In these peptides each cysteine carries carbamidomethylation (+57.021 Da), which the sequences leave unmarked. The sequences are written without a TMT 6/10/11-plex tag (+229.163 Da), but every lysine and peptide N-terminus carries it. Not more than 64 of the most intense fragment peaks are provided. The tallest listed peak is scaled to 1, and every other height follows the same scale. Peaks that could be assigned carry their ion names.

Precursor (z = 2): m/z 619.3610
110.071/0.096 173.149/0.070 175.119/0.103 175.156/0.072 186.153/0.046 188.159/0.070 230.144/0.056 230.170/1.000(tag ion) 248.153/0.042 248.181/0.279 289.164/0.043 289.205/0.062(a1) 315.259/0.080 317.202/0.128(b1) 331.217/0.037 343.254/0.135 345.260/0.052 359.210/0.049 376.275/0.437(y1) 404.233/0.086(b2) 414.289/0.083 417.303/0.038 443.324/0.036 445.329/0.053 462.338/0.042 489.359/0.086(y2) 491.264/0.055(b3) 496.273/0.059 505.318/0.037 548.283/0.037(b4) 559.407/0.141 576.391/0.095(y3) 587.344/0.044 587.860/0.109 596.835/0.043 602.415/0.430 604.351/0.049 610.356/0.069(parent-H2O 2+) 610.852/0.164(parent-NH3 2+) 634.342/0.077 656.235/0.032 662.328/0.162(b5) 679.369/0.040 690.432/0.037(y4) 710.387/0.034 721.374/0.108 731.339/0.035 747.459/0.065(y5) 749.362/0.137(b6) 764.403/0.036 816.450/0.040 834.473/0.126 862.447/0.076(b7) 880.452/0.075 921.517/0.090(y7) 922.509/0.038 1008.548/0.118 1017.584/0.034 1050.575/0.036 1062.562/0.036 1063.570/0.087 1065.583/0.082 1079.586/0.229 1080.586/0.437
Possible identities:
* SSSGNSLK (99%)
Formula: C46[13C]8H94N12[15N]2O18
Bonds covered: 7 of 7
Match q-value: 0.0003
Measured neutral mass: 1236.707 Da

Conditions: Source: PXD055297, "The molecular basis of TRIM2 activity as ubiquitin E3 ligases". The study's record names Homo sapiens and Mus musculus. Experimental condition: method: TMT isobaric labelling, high pH reversed-phase fractionation, nanoLC-MS/MS DDA; fraction: fraction 11. The digesting enzyme was trypsin. Fragmented using HCD.